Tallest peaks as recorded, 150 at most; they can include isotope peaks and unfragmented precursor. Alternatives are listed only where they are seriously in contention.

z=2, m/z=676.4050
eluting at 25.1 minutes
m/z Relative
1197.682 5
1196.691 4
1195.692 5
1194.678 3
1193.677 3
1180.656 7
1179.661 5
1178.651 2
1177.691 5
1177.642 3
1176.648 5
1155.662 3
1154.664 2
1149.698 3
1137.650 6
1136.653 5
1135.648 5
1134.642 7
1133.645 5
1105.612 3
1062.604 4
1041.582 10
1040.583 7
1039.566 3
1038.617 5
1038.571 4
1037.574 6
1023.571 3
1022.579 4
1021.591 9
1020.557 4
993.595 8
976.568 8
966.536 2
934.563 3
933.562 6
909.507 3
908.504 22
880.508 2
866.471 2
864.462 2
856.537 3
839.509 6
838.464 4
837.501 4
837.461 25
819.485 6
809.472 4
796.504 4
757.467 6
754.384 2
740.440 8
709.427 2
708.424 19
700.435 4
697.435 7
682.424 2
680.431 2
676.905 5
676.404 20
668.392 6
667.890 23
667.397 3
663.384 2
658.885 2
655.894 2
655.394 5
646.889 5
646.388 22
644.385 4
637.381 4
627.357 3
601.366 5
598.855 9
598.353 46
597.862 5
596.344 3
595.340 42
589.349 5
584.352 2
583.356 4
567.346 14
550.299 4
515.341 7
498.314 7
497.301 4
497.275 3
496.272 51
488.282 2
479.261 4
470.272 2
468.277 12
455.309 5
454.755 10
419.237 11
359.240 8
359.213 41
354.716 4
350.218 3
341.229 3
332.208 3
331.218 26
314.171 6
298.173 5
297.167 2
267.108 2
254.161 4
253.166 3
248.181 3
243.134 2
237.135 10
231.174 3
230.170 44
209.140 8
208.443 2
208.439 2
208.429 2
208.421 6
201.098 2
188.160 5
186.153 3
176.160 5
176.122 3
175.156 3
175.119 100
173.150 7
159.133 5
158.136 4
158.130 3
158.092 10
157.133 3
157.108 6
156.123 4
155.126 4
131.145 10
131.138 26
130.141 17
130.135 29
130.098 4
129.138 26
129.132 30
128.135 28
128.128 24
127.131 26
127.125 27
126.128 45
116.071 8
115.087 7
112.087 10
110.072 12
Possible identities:
* (+229.16)-EHVIEALRR, probability 99%
Modified residues: a TMT 6/10/11-plex tag on the N-terminus
Molecular formula: C56[13C]4H103N18[15N]O16
Mass error: +1.5 ppm
Matched intensity: 70%
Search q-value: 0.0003
Observed mass: 1350.795 Da
Stretches of unproven order: none
Labelled peaks: imm H at 110.072, imm R-NH3 at 112.087, tag reporter at 126.128, tag reporter at 127.125, tag reporter at 127.131, tag reporter at 128.128, tag reporter at 128.135, tag reporter at 129.132, tag reporter at 129.138, tag reporter at 130.135, tag reporter at 130.141, tag reporter at 131.138, tag reporter at 131.145, y1-H2O at 157.108, y1-NH3 at 158.092, y1 at 175.119, y1 isotope at 176.122, int(HV-CO) at 209.140, tag ion at 230.170, tag ion isotope at 231.174, int(HV) at 237.135, int(IE) at 243.134, int(IEA) at 314.171, y2 at 331.218, int(ALR) at 341.229, int(HVI) at 350.218, b4++ at 354.716, b1 at 359.213, b5++ at 419.237, b6++ at 454.755, a2 at 468.277, int(EALR) at 470.272, int(HVIE) at 479.261, b2 at 496.272, b2 isotope at 497.275, y8++ at 497.301, y4-NH3 at 498.314, y4 at 515.341, a3 at 567.346, b8++ at 589.349, b3 at 595.340, b3 isotope at 596.344, y5-NH3 at 627.357, y5 at 644.385, precursor-H2O++ at 667.397, precursor-NH3++ at 667.890, precursor-NH3++ isotope at 668.392, precursor++ at 676.404, precursor++ isotope at 676.905, a4 at 680.431, b4 at 708.424, b4 isotope at 709.427, y6-NH3 at 740.440, y6 at 757.467, a5 at 809.472, b5 at 837.461, b5 isotope at 838.464, y7-NH3 at 839.509, y7 at 856.537, a6 at 880.508, b6 at 908.504, b6 isotope at 909.507, y8-NH3 at 976.568, y8 at 993.595, b7 at 1021.591, a8 at 1149.698, b8 at 1177.691

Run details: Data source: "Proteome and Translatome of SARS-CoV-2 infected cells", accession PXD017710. Species sampled: Homo sapiens. Recorded for this sample: run type: fraction series; material: cells; fraction: 5. Protein cleavage by trypsin. Acquisition: HCD on Q Exactive HF.